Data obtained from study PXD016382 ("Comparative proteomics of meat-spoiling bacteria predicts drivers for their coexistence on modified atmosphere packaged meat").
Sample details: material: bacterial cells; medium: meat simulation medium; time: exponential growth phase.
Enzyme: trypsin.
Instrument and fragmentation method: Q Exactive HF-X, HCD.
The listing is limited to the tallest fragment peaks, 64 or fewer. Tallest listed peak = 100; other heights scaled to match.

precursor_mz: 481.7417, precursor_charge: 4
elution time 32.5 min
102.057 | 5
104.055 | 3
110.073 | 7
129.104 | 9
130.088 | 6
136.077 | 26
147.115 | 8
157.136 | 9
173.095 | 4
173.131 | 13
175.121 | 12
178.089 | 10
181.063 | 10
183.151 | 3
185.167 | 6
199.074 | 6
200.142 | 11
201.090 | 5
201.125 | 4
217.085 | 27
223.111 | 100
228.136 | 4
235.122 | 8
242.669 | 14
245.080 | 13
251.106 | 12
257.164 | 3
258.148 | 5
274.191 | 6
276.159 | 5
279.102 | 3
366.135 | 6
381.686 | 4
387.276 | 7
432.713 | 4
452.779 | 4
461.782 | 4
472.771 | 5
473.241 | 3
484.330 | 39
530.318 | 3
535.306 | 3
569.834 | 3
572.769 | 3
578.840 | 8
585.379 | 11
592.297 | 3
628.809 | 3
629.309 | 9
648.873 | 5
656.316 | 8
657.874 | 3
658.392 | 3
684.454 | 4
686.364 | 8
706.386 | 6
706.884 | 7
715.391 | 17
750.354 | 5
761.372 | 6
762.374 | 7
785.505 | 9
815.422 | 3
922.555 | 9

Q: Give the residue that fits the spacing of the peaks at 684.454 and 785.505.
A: Measured gap 101.051 versus residue mass 101.048: a match to threonine (T).

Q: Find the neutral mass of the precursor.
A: 1922.938 Da [(m/z − 1.00728) × 4].

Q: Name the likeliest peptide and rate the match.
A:
  SYDEDGTPHHTVTPIVR [0.99]

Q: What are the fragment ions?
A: 102.057 imm(E), 110.073 imm(H), 136.077 imm(Y), 173.131 internal TV-CO, 175.121 y1, 201.125 internal TV, 217.085 internal DE-CO, 223.111 a2, 235.122 internal PH, 242.669 y4++, 245.080 internal DE, 251.106 b2, 257.164 y2-NH3, 274.191 y2, 279.102 internal YD, 366.135 b3, 387.276 y3, 452.779 y8-H2O++, 461.782 y8++, 484.330 y4, 530.318 y9++, 569.834 y10-H2O++, 578.840 y10++, 585.379 y5, 648.873 y12-H2O++, 657.874 y12++, 684.454 y6, 706.386 y13-H2O++, 706.884 y13-H2O++ 13C, 715.391 y13++, 785.505 y7, 922.555 y8

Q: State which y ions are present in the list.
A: y1, y2, y3, y4, y5, y6, y7, y8, y9, y10, y12 and y13.

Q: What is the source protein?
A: Galactose-1-phosphate uridylyltransferase (galT, A0ABS7V252, Leuconostoc gelidum), residues 350 to 366.